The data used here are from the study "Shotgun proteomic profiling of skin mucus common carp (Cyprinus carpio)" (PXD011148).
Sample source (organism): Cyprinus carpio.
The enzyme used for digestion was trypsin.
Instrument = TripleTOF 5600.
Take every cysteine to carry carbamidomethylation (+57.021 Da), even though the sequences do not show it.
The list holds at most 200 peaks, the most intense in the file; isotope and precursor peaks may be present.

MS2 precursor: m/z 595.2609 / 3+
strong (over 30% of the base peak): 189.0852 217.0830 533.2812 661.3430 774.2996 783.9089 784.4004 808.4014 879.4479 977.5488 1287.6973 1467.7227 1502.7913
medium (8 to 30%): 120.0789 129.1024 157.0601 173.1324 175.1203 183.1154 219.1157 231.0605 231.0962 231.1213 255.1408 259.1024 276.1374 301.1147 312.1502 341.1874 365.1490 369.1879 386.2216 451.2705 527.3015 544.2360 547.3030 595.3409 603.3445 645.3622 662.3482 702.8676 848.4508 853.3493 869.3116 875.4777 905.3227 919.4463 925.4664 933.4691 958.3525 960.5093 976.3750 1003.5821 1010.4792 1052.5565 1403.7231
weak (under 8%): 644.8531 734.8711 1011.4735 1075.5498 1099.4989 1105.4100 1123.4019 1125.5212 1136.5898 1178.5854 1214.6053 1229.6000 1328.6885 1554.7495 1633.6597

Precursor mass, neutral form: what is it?
By the relation M = (m/z − 1.00728) × 3, M is 1782.761 Da.

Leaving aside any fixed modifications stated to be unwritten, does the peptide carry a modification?
No modification to report.

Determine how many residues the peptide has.
It contains 16 residues.

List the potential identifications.
TGPSSNDDMAFQFNPR, 0.99

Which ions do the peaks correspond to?
175.1203 -> y1 +R, 386.2216 -> y3 +NP, 533.2812 -> y4 +F, 661.3430 -> y5 +Q, 808.4014 -> y6 +F, 879.4479 -> y7 +A, 1010.4792 -> y8 +M, 1125.5212 -> y9 +D, 544.2360 -> b6, 774.2996 -> b8 +DD, 905.3227 -> b9 +M, 976.3750 -> b10 +A, 255.1408 -> y2-NH3, 369.1879 -> y3-NH3, 958.3525 -> b10-H2O, 1105.4100 -> b11-H2O, 120.0789 -> imm F, 662.3482 -> y5 iso1, 1011.4735 -> y8 iso1